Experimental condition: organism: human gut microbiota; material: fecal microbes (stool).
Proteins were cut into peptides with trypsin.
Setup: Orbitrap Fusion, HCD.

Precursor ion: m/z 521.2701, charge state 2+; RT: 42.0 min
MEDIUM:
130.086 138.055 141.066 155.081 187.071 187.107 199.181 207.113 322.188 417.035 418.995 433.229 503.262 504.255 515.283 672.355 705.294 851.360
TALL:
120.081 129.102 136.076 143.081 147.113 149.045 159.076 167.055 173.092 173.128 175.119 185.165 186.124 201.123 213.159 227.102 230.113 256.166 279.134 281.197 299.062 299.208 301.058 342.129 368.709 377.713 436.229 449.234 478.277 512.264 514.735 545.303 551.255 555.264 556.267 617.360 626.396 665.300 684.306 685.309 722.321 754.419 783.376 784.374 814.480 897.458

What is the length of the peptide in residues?
Residue count: 9.

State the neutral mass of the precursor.
Applying (m/z − 1.00728) × 2 yields 1040.526 Da.

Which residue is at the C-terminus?
Arginine (R)

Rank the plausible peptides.
  GTEHTDIIR [high]

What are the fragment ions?
141.066 b2-H2O, 159.076 b2, 175.119 y1, 368.709 y6-H2O²⁺, 377.713 y6²⁺, 433.229 y7-H2O²⁺, 512.264 parent-H2O²⁺, 617.360 y5, 754.419 y6

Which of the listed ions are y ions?
y1, y5 and y6.

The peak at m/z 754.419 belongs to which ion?
mz=754.419; ion=y6; description=the last 6 residues (HTDIIR), charge 1+

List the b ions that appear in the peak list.
b2.